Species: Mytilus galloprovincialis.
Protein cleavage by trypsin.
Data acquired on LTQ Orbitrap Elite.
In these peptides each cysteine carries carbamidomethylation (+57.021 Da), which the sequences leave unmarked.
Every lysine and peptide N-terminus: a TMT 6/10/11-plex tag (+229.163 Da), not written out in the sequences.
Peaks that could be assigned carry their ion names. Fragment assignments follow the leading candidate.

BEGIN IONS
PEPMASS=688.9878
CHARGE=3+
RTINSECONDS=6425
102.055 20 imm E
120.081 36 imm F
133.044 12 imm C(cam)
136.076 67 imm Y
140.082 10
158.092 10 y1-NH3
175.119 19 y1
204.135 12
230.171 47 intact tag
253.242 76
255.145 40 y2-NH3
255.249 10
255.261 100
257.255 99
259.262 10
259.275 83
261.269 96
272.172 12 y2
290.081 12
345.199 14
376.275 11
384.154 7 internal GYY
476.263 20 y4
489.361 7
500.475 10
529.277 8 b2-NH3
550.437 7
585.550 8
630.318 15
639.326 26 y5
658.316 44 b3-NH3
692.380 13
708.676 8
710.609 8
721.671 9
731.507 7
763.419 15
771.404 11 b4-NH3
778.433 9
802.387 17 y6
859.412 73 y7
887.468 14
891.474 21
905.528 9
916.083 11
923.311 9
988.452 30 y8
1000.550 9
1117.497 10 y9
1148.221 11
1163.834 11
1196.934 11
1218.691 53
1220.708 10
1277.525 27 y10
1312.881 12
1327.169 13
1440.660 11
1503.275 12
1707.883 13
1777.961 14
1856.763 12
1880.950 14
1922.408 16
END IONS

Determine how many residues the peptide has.
Its length is 14 residues.

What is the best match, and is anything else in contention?
RCELCEEGYYGFPR (prob. 0.99)

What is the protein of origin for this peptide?
Laminin, alpha 3/5 (MGAL_10B077704, A0A8B6G9Q8), residues 1426 to 1439.

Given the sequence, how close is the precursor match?
Calculated m/z: 688.9872; error: +0.9 ppm.

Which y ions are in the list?
y1, y2, y4, y5, y6, y7, y8, y9 and y10.

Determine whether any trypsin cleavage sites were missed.
The missed-cleavage count is 1, with no cut after R1.